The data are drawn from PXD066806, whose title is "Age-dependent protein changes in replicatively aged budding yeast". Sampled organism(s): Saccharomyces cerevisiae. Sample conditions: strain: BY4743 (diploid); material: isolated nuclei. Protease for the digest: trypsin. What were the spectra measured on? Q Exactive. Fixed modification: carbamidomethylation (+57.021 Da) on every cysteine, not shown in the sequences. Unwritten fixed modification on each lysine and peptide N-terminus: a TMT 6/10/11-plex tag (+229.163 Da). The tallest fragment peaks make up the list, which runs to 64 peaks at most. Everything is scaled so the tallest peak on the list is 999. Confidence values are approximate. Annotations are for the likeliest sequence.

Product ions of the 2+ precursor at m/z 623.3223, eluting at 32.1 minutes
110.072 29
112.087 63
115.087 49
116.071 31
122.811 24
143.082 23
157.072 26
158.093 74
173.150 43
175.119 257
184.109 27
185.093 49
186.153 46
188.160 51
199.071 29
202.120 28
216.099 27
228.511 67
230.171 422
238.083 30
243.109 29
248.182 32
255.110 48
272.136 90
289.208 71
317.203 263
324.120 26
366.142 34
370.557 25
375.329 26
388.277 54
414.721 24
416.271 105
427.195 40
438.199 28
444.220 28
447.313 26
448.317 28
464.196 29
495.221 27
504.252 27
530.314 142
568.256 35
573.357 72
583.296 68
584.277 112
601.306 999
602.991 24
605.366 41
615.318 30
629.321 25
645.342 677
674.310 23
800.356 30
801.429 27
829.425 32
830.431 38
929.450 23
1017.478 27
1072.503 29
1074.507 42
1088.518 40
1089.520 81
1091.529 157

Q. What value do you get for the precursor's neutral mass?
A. 1244.630 Da = 2 × (m/z − 1.00728).

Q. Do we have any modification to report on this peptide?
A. No modifications to list.

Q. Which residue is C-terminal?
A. Arginine (R)

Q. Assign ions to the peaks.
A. 175.12: y1 | 504.25: y4 | 601.31: y5 | 929.45: y8 | 317.20: b1 | 416.27: b2 | 530.31: b3 | 645.34: b4 | 829.43: b6 | 158.09: y1-NH3 | 272.14: y2-NH3 | 583.30: y5-H2O | 584.28: y5-NH3 | 289.21: a1 | 388.28: a2 | 801.43: a6 | 185.09: PS internal | 216.10: SQ internal | 243.11: QN internal | 427.20: PSQN internal | 112.09: immonium R-NH3 | 230.17: whole tag

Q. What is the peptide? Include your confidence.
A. SVNDPSQNR
Confidence in the match: near certain, 99%
Competing matches: none close

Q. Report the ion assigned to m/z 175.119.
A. m/z: 175.119 | Ion: y1 | Description: the last residue (R), charge 1+

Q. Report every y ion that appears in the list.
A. y1, y4, y5 and y8.

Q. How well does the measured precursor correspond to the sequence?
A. Calculation gives m/z 623.3229, hence an error of -0.9 ppm.